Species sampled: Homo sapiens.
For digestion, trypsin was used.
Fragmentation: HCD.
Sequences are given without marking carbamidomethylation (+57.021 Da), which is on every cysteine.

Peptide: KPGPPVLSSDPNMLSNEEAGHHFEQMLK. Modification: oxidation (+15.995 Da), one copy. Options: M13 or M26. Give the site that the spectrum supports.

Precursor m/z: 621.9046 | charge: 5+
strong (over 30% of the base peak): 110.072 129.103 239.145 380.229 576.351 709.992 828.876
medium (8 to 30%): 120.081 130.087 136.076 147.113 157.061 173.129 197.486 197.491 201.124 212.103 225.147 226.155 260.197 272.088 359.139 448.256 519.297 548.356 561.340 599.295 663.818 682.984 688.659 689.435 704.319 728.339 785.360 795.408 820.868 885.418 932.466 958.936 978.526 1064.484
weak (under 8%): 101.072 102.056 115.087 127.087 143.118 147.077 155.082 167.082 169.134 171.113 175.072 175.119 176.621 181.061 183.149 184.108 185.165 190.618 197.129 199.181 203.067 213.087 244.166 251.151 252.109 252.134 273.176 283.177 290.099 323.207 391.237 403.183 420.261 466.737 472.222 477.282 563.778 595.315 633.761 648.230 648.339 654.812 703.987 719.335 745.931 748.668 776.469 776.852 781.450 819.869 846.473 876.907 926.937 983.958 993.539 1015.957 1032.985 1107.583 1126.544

It is on M13, making the peptide KPGPPVLSSDPNM[Oxidation]LSNEEAGHHFEQMLK. M13 accounts for y10^2+ at 599.295, y14^2+ at 828.876 and y15^2+ at 885.418, which M26 cannot do.

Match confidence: 0.99
Peaks accounted for: Q immonium (101.072), E immonium (102.056), H immonium (110.072), F immonium (120.081), internal PG-CO (127.087), y1-H2O (129.103), y1-NH3 (130.087), internal SS-CO (147.077), y1 (147.113), internal PG (155.082), internal SS-H2O (157.061), internal PV-CO (169.134), internal LS-CO (173.129), internal SS (175.072), internal PN-CO (184.108), b4^2+ (190.618), internal PV (197.129), internal LS (201.124), internal SD (203.067), internal PN (212.103), internal DP (213.087), b2 (226.155), b5^2+ (239.145), internal PGP (252.134), y2 (260.197), internal SSD-H2O (272.088), b3 (283.177), internal SSD (290.099), internal PNM[Oxidation] (359.139), b4 (380.229), y3 (391.237), internal LSSD (403.183), internal PGPPV (448.256), y7^2+ (466.737), internal PNM[Oxidation]L (472.222), b5 (477.282), y4 (519.297), a6 (548.356), internal PGPPVL (561.340), y9^2+ (563.778), b6 (576.351), b12^2+ (595.315), y10^2+ (599.295), y5 (648.339), y11-H2O^2+ (654.812), y11^2+ (663.818), b7 (689.435), y18^3+ (709.992), y12-H2O^2+ (719.335), y12^2+ (728.339), b8 (776.469), y13-NH3^2+ (776.852), y13^2+ (785.360), y6 (795.408), y14-H2O^2+ (819.869), y14^2+ (828.876), b9-NH3 (846.473), y15-NH3^2+ (876.907), y15^2+ (885.418), y16-CH4SO^2+ (926.937), y7 (932.466), y16^2+ (958.936), b10 (978.526), y17-CH4SO^2+ (983.958), y17^2+ (1015.957), y18^2+ (1064.484), y9 (1126.544)